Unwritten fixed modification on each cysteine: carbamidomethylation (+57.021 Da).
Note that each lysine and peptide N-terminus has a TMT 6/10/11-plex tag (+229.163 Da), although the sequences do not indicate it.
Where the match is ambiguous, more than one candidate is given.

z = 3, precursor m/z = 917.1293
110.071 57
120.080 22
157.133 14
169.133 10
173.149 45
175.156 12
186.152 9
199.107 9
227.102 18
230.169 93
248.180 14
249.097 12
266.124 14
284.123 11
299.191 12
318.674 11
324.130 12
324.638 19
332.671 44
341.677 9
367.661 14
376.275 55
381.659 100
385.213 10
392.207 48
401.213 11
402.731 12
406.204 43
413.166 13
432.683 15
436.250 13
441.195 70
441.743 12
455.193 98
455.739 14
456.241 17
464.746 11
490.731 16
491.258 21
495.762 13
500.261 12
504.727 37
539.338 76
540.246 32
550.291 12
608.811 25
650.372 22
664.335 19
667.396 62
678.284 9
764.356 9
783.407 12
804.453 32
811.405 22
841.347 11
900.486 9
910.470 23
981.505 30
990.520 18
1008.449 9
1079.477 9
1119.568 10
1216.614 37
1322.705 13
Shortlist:
1) S[Phospho]HNNFVAILDLPEGEHQYK: high
Molecular formula: C115[13C]8H188N29[15N]2O38P; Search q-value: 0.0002; Protein: 5'-AMP-activated protein kinase subunit beta-1 (PRKAB1, Q9Y478); Organism: Homo sapiens; Precursor neutral mass: 2748.366 Da
Identified fragments: 376.275 (y1 +K), 539.338 (y2 +Y), 667.396 (y3 +Q), 804.453 (y4 +H), 402.731 (y4^2+), 990.520 (y6 +GE), 495.762 (y6^2+), 1119.568 (y7 +E), 1216.614 (y8 +P), 608.811 (y8^2+), 324.638 (b3^2+ +S[Phospho]HN), 381.659 (b4^2+ +N), 455.193 (b5^2+ +F), 1008.449 (b6 +V), 504.727 (b6^2+), 1079.477 (b7 +A), 540.246 (b7^2+), 650.372 (y3-NH3), 436.250 (b2-H3PO4), 550.291 (b3-H3PO4), 664.335 (b4-H3PO4), 332.671 (b4-H3PO4^2+), 811.405 (b5-H3PO4), 406.204 (b5-H3PO4^2+), 910.470 (b6-H3PO4), 455.739 (b6-H3PO4^2+), 981.505 (b7-H3PO4), 491.258 (b7-H3PO4^2+), 1322.705 (b10-H3PO4), 199.107 (internal-PE-CO), 227.102 (internal-PE), 266.124 (internal-HQ), 284.123 (internal-PEG), 324.130 (internal-GEH), 413.166 (internal-PEGE), 678.284 (internal-PEGEHQ), 110.071 (imm H), 120.080 (imm F), 230.169 (intact tag)

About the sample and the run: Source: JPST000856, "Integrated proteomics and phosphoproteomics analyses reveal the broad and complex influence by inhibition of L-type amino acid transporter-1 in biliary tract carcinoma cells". The sample was taken from Homo sapiens. Experimental condition: strain: HuCCT1; material: biliary tract cancer cells; extract: IMAC phosphopeptide enrichment. Digestion enzyme: trypsin. Mass spectrometer: Q Exactive.